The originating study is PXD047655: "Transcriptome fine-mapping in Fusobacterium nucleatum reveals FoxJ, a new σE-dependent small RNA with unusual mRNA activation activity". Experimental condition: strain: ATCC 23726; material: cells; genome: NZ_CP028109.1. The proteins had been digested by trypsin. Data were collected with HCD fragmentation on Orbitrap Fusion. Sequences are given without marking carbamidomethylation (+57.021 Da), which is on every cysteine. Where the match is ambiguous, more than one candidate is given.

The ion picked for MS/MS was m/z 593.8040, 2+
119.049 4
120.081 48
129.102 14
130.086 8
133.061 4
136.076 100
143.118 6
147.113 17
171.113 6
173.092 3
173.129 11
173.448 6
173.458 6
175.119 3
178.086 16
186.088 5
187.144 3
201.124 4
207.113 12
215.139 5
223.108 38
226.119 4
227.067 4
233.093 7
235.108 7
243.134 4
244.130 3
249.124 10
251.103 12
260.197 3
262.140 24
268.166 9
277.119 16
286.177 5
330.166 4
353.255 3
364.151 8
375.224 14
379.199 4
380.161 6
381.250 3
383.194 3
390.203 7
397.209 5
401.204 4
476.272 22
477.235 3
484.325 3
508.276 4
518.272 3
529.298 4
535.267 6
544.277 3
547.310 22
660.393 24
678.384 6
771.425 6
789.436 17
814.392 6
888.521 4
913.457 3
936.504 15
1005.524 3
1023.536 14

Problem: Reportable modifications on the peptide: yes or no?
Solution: No, nothing to report.

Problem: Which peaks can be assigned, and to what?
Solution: y1 (147.11) | y2 (262.14) | y3 (375.22) | y4 (476.27) | y5 (547.31) | y6 (660.39) | y7 (789.44) | y8 (936.50) | y9 (1023.54) | b2 (251.10) | y1-H2O (129.10) | y1-NH3 (130.09) | y2-H2O (244.13) | y5-H2O (529.30) | y7-H2O (771.43) | y9-H2O (1005.52) | b2-H2O (233.09) | b3-H2O (380.16) | a2 (223.11) | internal AT (173.09) | internal TL-CO (187.14) | internal SF-CO (207.11) | internal TL (215.14) | internal SF (235.11) | internal EL (243.13) | internal FE-CO (249.12) | internal LAT-H2O (268.17) | internal FE (277.12) | internal LAT (286.18) | internal TLD (330.17) | internal SFE (364.15) | internal FEL (390.20) | internal ATLD (401.20) | internal SFEL (477.24) | imm(F) (120.08) | imm(Y) (136.08)

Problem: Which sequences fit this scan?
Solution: YSFELATLDK
Confidence in the match: 99%

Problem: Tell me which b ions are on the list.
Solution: b2.

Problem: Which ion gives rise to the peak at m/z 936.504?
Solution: mz=936.504; ion=y8; description=the last 8 residues (FELATLDK), charge 1+